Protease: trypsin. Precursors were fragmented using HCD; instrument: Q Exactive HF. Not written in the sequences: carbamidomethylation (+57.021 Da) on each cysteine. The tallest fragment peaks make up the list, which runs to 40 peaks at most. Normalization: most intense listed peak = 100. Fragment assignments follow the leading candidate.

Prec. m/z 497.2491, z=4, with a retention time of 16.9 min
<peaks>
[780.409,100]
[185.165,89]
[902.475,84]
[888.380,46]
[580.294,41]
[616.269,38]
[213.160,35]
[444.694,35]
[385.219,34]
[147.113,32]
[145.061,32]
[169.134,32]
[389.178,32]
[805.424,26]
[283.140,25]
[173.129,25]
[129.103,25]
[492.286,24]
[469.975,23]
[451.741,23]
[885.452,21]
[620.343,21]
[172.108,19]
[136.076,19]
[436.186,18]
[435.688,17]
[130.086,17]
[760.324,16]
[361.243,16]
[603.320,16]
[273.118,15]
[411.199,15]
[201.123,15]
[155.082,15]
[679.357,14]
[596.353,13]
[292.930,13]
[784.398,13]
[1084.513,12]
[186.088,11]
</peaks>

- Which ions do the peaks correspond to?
  m/z 129.10: y1-18
m/z 130.09: y1-17
m/z 145.06: b2
m/z 147.11: y1
m/z 155.08: int. PG
m/z 186.09: int. GQ
m/z 273.12: b3
m/z 283.14: int. PGQ
m/z 361.24: y3
m/z 411.20: int. PGQQ
m/z 435.69: b8-18(2+)
m/z 436.19: b8-18(2+) iso1
m/z 444.69: b8(2+)
m/z 451.74: y8(2+)
m/z 492.29: y4
m/z 603.32: y5-17
m/z 620.34: y5
m/z 760.32: b7
m/z 805.42: y7
m/z 885.45: y8-17
m/z 888.38: b8
m/z 902.48: y8

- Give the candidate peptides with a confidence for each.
  SGQSEDRQPVPGQQMTLK - near certain, 99%

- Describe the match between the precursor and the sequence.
  Theoretical m/z 497.2482; mass error +1.8 ppm.

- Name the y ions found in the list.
  y1, y3, y4, y5, y7 and y8.

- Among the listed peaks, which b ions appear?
  b2, b3, b7 and b8.